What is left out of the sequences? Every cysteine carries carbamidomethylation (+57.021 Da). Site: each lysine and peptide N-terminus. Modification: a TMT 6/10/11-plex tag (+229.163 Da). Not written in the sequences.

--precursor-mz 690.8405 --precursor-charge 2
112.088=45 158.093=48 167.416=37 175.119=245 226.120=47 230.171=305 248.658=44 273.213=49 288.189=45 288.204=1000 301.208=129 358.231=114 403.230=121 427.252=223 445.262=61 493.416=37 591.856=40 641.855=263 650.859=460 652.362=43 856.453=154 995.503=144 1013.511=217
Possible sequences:
1. AGS[+79.9663]PQLDDIR [confident, 99%]
Formula: C52[13C]4H95N15[15N]O22P
Precursor mass error: +1.1 ppm
Matched intensity: 76%
Backbone bonds with an ion: 6 of 9
Protein match: Translation initiation factor eIF2B subunit epsilon (Eif2b5, Q8CHW4)
Protein positions: 538-547
Protein's organism: Mus musculus
Precursor neutral mass: 1379.666 Da
Order not fixed by the main ion series: P4-D7
Annotation:
- R-NH3 immonium, 112.088
- y1-NH3, 158.093
- y1, 175.119
- int. PQ, 226.120
- whole tag, 230.171
- a1, 273.213
- y2, 288.204
- b1, 301.208
- b2, 358.231
- y3, 403.230
- b3-H3PO4, 427.252
- parent-H3PO4++, 641.855
- b5-H3PO4, 652.362
- y7, 856.453
- b8-H3PO4, 995.503

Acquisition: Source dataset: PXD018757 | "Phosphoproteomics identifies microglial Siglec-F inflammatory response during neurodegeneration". Biological source: Mus musculus. The sample: method: TMT labelled, phosphopeptide enrichment, LC-MS/MS. Protein cleavage by trypsin. The peptide ions were fragmented by HCD.